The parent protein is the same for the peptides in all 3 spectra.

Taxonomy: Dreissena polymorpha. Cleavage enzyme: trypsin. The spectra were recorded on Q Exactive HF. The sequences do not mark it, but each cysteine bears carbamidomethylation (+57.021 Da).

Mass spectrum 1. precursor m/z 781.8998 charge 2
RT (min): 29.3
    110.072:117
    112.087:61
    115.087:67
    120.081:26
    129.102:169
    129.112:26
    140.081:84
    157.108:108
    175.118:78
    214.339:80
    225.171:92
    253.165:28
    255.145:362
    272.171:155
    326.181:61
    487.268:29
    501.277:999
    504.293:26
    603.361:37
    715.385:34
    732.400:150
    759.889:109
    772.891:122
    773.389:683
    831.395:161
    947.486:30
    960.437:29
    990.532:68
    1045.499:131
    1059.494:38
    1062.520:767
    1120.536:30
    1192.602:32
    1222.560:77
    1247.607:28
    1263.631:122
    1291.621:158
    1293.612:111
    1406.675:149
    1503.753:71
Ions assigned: {"y1 +R": 175.12, "y2 +P": 272.17, "y5 +GTA": 501.28, "y8 +SQD": 831.40, "y9 +E": 960.44, "y10 +V": 1059.49, "y11 +Y": 1222.56, "y12 +A": 1293.61, "y13 +L": 1406.68, "b4": 504.29, "b5 +V": 603.36, "b6 +E": 732.40, "b8 +SQ": 947.49, "b9 +D": 1062.52, "b12 +GTA": 1291.62, "y1-H2O": 157.11, "y2-NH3": 255.15, "y3-NH3": 326.18, "b2-NH3": 253.17, "b4-NH3": 487.27, "b6-NH3": 715.39, "b9-NH3": 1045.50, "a1": 129.11, "a12": 1263.63, "parent-H2O++": 772.89, "parent-NH3++": 773.39, "imm. R-NH3": 112.09}
Best hit: RLAYVESQDGTAPR
P(correct): 99%

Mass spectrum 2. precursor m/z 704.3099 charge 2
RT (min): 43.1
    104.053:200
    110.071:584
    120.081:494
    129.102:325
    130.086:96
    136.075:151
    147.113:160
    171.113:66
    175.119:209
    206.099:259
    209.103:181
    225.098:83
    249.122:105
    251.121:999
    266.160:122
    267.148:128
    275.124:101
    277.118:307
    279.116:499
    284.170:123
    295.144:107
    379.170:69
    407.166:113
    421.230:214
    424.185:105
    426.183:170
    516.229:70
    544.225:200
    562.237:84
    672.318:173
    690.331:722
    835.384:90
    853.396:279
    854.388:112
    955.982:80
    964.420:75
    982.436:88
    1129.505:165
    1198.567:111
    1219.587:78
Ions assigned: {"y1 +K": 147.11, "y2 +H": 284.17, "y3 +H": 421.23, "y6 +PGD": 690.33, "y7 +Y": 853.40, "y8 +E": 982.44, "y9 +F": 1129.51, "b2 +MF": 279.12, "b3 +F": 426.18, "y1-H2O": 129.10, "y1-NH3": 130.09, "y2-H2O": 266.16, "y2-NH3": 267.15, "y6-H2O": 672.32, "y7-H2O": 835.38, "y8-H2O": 964.42, "a2": 251.12, "int FE-CO": 249.12, "int HH": 275.12, "int FE": 277.12, "int FF": 295.14, "int PGDH": 407.17, "int FFE": 424.19, "int PGDHH": 544.23, "imm. M": 104.05, "imm. H": 110.07, "imm. F": 120.08, "imm. Y": 136.08}
Best hit: MFFEYPGDHHK
P(correct): 99%

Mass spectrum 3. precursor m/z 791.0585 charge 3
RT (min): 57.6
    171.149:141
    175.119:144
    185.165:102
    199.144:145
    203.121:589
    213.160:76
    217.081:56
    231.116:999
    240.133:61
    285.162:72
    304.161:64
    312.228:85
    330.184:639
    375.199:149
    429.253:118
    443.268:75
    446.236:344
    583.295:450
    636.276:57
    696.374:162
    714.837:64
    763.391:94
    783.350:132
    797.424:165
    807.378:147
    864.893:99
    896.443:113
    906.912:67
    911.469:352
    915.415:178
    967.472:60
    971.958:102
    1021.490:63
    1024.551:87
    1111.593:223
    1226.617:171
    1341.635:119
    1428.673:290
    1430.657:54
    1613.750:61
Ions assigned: {"y1 +R": 175.12, "y2 +E": 304.16, "y3 +A": 375.20, "y4 +A": 446.24, "y5 +H": 583.30, "y6 +L": 696.37, "y7 +T": 797.42, "y8 +N": 911.47, "y9 +I": 1024.55, "y10 +S": 1111.59, "y11 +D": 1226.62, "y12 +D": 1341.64, "y13 +S": 1428.67, "y13++": 714.84, "y15 +GQ": 1613.75, "y15++": 807.38, "y16++ +D": 864.89, "y17++ +T": 915.42, "y18++ +I": 971.96, "y19++ +V": 1021.49, "b2 +VM": 231.12, "b3 +V": 330.18, "b4 +V": 429.25, "a2": 203.12, "int VV-CO": 171.15, "int VI-CO": 185.17, "int VV": 199.14, "int VI": 213.16, "int TD": 217.08, "int VVI": 312.23, "int MVVI": 443.27}
Best hit: VMVVITDGQSDDSINTLHAAER
P(correct): 99%

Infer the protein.
Uncharacterized protein (DPMN_163179, A0A9D4ERL0).

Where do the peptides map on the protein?
RLAYVESQDGTAPR (60-73), VMVVITDGQSDDSINTLHAAER (292-313), MFFEYPGDHHK (586-596).

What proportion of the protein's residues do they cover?
The peptides include 47 of the 724 residues of the protein (6%).